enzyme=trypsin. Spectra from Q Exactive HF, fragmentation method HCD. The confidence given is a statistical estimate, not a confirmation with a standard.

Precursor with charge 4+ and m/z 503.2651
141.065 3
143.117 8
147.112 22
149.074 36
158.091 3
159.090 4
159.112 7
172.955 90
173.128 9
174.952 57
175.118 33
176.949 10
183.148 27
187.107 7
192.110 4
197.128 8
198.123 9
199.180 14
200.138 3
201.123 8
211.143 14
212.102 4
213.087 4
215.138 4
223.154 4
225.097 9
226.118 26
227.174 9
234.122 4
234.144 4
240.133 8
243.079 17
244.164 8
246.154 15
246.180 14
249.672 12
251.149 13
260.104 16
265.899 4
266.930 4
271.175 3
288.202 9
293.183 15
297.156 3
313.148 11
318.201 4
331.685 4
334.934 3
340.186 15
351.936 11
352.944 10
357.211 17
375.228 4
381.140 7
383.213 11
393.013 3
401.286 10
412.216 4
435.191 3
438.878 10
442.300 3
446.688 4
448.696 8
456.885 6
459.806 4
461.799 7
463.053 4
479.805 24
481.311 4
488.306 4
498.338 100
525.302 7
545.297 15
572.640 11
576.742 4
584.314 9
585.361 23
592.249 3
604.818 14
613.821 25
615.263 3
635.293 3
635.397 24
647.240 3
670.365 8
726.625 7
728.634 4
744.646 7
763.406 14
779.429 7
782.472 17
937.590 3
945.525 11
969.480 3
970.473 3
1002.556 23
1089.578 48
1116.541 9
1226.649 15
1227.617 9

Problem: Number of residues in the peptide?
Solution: It contains 17 residues.

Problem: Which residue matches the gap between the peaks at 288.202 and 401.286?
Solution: The spacing comes out at 113.084. That corresponds to leucine or isoleucine (L/I), residue mass 113.084.

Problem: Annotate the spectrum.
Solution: 158.091 y1-NH3, 175.118 y1, 243.079 b2-NH3, 249.672 y4²⁺, 260.104 b2, 271.175 y2-NH3, 288.202 y2, 313.148 internal PQS, 318.201 y5²⁺, 401.286 y3, 412.216 internal PQSV, 481.311 y4-NH3, 498.338 y4, 525.302 internal PQSVL, 545.297 y9²⁺, 584.314 y15³⁺, 604.818 y10-H2O²⁺, 613.821 y10²⁺, 635.397 y5, 670.365 y11²⁺, 763.406 y13²⁺, 782.472 y6, 945.525 y7, 1002.556 y8, 1089.578 y9, 1226.649 y10

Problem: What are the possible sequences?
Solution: MQPQSVLHSGYFHPLLR
Match probability: 99%

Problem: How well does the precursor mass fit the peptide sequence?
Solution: The m/z calculates to 503.2649, so the error is +0.4 ppm.

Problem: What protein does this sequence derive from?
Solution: Delta-aminolevulinic acid dehydratase (ALAD, P13716), residues 1 to 17.